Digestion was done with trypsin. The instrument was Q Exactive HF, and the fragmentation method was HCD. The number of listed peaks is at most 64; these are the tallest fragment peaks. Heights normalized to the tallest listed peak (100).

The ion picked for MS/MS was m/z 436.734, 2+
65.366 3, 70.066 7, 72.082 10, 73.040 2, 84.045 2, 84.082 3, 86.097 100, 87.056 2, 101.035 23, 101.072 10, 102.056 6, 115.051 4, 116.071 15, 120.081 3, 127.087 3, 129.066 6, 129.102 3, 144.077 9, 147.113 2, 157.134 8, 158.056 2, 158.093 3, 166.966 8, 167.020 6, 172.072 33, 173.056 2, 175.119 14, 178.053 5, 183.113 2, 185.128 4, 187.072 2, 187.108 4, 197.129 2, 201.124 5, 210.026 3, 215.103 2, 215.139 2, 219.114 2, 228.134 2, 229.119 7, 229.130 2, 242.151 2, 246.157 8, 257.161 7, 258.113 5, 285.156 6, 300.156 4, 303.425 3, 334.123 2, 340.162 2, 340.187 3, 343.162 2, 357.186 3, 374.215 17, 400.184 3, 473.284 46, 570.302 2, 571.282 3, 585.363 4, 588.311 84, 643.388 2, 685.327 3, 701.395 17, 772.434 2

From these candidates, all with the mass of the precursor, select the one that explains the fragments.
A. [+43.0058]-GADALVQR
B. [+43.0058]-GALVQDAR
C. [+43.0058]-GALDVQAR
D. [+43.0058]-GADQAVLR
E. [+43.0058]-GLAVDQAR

C
Totals of matched b and y ions: 5 for A, 8 for B, 11 for C, 5 for D and 7 for E.

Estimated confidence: strong, 90%
Ions assigned: V immonium 72.082, a1 73.040, Q-NH3 immonium 84.045, L/I immonium 86.097, b1 101.035, Q immonium 101.072, a2 144.077, int. AL-CO 157.134, y1-NH3 158.093, b2 172.072, y1 175.119, int. AL 185.128, int. DV-CO 187.108, int. LD-CO 201.124, int. DV 215.103, int. VQ 228.134, int. LD 229.119, y2-NH3 229.130, y2 246.157, a3 257.161, b3 285.156, int. ALD 300.156, int. DVQ 343.162, y3-NH3 357.186, y3 374.215, b4 400.184, y4 473.284, y5-H2O 570.302, y5-NH3 571.282, y5 588.311, y6 701.395, y7 772.434